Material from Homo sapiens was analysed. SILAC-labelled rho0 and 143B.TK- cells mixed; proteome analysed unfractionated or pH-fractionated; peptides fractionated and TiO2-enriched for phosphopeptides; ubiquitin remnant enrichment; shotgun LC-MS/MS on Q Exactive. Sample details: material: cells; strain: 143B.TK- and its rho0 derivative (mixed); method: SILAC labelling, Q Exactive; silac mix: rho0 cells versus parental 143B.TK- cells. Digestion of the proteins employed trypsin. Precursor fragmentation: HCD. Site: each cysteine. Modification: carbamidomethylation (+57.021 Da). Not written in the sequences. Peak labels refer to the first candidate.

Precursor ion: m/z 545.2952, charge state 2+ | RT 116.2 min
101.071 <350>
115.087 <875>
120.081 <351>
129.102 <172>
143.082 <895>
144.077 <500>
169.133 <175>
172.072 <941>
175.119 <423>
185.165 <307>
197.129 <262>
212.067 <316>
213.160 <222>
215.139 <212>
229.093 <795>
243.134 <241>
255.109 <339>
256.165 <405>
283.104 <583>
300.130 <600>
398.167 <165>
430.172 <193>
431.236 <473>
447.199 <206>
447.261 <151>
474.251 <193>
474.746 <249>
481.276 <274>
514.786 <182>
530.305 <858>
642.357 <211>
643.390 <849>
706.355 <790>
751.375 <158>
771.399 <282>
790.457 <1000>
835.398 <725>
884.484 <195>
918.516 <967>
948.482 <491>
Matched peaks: y_1 +R (175.119), y_4 +NAA (431.236), y_5 +V (530.305), y_6 +L (643.390), y_7 +F (790.457), y_9 +GA (918.516), b_1 +[Carbamyl]-Q (172.072), b_2 +G (229.093), b_3 +A (300.130), b_4 +F (447.199), b_2-NH3 (212.067), b_3-NH3 (283.104), b_4-NH3 (430.172), a_1 (144.077), int AA-CO (115.087), int AA (143.082), int LV-CO (185.165), int LV (213.160), imm. Q (101.071), imm. F (120.081)
Putative peptide: [Carbamyl]-QGAFLVNAAR
P(correct): 0.99
Mods: carbamylation on the N-terminus
Elemental formula: C47H76N16O14
Monoisotopic mass: 1088.5727 Da
Taxon: Homo sapiens
Measured neutral mass: 1088.576 Da